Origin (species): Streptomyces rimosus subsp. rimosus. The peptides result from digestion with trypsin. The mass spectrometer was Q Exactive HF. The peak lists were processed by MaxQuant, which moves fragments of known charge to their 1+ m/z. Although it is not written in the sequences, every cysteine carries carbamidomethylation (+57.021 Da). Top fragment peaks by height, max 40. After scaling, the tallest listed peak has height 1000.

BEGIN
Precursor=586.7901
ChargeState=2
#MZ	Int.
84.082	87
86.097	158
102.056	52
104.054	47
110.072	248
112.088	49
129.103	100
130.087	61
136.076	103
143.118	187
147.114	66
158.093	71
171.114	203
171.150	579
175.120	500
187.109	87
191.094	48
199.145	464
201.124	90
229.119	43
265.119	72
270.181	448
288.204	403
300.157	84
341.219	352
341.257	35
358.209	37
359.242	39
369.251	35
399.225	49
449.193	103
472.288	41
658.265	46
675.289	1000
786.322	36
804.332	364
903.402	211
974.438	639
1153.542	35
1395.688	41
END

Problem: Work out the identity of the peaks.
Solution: 102.056 (immonium E), 112.088 (immonium R-NH3), 143.118 (internal-VA-CO), 158.093 (y1-NH3), 171.114 (internal-VA), 171.150 (a2), 175.120 (y1), 199.145 (b2), 201.124 (internal-VE-CO), 229.119 (internal-VE), 270.181 (b3), 300.157 (internal-AVE), 341.257 (a4), 369.251 (b4), 399.225 (internal-VAVE), 449.193 (y3), 658.265 (y5-NH3), 675.289 (y5), 786.322 (y6-H2O), 804.332 (y6), 903.402 (y7), 974.438 (y8)

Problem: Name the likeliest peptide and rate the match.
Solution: VVAVEPENCR (prob. 99%)